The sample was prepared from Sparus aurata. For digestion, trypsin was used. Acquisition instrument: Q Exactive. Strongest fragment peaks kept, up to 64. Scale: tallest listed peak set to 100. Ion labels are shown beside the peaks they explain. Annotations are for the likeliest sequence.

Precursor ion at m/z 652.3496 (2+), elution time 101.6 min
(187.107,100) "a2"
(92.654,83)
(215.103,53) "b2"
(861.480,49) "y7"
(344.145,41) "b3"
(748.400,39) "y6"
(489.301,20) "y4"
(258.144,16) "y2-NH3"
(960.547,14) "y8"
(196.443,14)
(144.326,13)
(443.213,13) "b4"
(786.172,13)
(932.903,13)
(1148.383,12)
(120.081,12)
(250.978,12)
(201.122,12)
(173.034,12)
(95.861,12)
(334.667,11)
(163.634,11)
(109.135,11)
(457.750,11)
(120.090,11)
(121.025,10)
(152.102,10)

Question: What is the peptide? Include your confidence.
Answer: DVEVLMQTLQK (high, 99%)

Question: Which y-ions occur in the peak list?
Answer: y4, y6, y7 and y8.

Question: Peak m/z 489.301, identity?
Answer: The ion at m/z 489.301 is y4, corresponding to the last 4 residues (TLQK), charge 1+.

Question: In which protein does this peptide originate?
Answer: Copper transport protein ATOX1 (atox1, Q53HX5), residues 47 to 57.